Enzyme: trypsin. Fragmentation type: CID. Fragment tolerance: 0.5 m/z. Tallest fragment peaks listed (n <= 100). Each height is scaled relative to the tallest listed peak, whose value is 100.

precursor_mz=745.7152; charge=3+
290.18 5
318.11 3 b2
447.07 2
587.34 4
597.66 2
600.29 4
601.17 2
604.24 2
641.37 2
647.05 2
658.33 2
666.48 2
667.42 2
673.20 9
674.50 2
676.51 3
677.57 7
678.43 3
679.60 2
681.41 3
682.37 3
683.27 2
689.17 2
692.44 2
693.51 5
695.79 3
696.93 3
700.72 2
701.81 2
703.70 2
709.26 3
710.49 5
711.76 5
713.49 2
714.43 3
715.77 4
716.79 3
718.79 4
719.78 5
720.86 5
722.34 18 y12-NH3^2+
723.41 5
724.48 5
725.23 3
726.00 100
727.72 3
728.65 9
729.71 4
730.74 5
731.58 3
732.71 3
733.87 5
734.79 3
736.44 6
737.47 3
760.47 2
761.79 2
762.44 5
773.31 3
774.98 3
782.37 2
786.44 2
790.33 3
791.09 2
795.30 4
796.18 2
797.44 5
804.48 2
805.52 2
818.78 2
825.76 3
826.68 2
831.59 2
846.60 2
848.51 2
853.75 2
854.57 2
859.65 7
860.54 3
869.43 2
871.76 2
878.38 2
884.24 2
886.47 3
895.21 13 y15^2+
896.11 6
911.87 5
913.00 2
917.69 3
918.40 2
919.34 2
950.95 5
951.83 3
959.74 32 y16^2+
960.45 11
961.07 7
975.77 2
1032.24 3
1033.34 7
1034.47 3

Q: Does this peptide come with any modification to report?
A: Yes, list carbamidomethylation on the N-terminus.

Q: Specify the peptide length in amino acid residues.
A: The peptide has 18 residues.

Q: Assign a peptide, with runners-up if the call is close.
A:
- [Carbamidomethyl]-LFEAEEQDLFKDIQSLPR - 85%

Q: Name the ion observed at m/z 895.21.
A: m/z 895.21 = y15^2+; the last 15 residues (AEEQDLFKDIQSLPR), charge 2+.

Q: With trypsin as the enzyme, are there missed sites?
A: 1 in total, after K11.

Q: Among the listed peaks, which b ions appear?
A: b2.